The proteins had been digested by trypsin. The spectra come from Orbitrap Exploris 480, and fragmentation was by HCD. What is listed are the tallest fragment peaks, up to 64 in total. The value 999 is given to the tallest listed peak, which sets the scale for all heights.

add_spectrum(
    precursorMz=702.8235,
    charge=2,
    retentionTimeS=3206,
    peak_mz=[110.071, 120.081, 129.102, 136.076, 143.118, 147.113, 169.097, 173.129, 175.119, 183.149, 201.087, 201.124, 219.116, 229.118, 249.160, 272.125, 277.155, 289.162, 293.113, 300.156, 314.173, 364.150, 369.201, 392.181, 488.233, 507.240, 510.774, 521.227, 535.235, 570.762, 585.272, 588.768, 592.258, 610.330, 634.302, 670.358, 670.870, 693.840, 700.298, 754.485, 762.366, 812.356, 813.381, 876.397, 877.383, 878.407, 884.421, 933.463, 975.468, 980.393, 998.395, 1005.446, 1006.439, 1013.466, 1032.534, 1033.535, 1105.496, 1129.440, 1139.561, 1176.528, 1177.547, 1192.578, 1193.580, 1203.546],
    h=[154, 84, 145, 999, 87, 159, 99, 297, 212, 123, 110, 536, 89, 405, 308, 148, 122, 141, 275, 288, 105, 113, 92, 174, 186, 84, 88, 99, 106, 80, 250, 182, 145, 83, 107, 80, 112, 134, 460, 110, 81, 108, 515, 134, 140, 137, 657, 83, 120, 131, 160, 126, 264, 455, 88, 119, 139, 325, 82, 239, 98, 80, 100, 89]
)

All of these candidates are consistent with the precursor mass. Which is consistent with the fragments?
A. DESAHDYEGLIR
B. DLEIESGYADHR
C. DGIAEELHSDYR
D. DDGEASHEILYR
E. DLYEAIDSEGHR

Answer E: DLYEAIDSEGHR. The b and y ions that match come to 1 for A, 4 for B, 1 for C, 1 for D and 14 for E.

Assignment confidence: high, 99%
Peak annotations:
mz,ion
110.07,imm(H)
136.08,imm(Y)
175.12,y_1
201.09,int. EA
201.12,a_2
229.12,b_2
249.16,int. LY-CO
277.16,int. LY
293.11,int. YE
300.16,int. AID
314.17,int. EAI
364.15,int. YEA
369.20,y_3
392.18,b_3
507.24,y_9++
521.23,b_4
585.27,y_5
588.77,y_10++
592.26,b_5
700.30,y_6
813.38,y_7
884.42,y_8
1013.47,y_9
1176.53,y_10